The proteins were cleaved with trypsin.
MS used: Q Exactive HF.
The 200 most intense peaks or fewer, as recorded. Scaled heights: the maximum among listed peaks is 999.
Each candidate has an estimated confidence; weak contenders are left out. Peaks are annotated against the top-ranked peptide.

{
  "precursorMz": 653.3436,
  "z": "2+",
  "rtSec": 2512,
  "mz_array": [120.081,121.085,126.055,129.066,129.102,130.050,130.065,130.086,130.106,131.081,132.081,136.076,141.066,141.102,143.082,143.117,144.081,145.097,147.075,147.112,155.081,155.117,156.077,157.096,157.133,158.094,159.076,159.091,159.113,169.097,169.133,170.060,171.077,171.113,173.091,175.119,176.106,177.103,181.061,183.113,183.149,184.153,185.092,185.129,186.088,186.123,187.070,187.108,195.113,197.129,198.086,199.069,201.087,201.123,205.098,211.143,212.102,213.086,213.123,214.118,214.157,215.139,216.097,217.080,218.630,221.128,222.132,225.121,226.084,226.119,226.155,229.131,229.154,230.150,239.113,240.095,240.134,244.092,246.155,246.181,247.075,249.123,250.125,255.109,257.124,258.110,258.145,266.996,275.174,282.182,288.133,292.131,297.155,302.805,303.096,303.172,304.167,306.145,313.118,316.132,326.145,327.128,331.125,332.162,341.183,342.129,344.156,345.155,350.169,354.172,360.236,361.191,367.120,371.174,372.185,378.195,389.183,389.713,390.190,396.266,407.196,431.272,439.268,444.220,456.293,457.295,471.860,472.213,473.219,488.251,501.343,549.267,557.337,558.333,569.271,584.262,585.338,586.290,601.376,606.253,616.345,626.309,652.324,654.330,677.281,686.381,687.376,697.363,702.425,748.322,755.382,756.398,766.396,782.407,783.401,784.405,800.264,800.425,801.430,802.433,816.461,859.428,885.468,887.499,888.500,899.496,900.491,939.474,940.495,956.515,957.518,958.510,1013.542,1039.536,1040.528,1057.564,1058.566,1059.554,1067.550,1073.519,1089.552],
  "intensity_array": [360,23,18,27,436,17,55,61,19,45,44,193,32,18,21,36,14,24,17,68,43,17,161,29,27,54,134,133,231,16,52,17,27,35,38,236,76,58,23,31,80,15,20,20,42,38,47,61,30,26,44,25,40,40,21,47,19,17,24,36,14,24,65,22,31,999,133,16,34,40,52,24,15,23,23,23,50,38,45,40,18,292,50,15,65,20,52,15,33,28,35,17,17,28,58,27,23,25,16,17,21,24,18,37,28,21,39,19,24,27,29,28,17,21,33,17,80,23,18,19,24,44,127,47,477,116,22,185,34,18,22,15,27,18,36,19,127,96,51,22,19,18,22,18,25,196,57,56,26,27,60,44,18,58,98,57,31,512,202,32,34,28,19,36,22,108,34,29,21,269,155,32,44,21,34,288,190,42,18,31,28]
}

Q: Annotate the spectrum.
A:
175.119 → y1 +R
246.155 → y2 +A
456.293 → y4 +PI
585.338 → y5 +E
686.381 → y6 +T
800.425 → y7 +N
899.496 → y8 +V
956.515 → y9 +G
1057.564 → y10 +T
249.123 → b2 +TF
350.169 → b3 +T
407.196 → b4 +G
158.094 → y1-NH3
229.131 → y2-NH3
439.268 → y4-NH3
783.401 → y7-NH3
1040.528 → y10-NH3
332.162 → b3-H2O
389.183 → b4-H2O
488.251 → b5-H2O
221.128 → a2
129.102 → internal GV-CO
131.081 → internal TG-CO
141.066 → internal TG-H2O
157.096 → internal GV
157.133 → internal IA-CO
159.076 → internal TG
183.149 → internal PI-CO
185.129 → internal IA
186.123 → internal VN-CO
198.086 → internal NT-H2O
211.143 → internal PI
214.118 → internal VN
216.097 → internal NT
240.134 → internal TGV-H2O
258.145 → internal TGV
282.182 → internal PIA
288.133 → internal FTG-H2O
306.145 → internal FTG
372.185 → internal TGVN
120.081 → imm F
121.085 → imm F M+1
184.153 → internal PI-CO M+1
222.132 → a2 M+1
250.125 → b2 M+1
390.190 → b4-H2O M+1
457.295 → y4 M+1
784.405 → y7-NH3 M+1
801.430 → y7 M+1
802.433 → y7 M+2
957.518 → y9 M+1
1058.566 → y10 M+1

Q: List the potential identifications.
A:
* TFTGVNTEPIAR 99%

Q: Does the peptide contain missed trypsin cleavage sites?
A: Missed sites: 0.

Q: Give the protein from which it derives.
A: Glycoside hydrolase family 92 protein (IFM60648_05012, A0ABQ1AAR2, Aspergillus lentulus), residues 242 to 253; the same sequence is also encoded elsewhere (other genes: 1).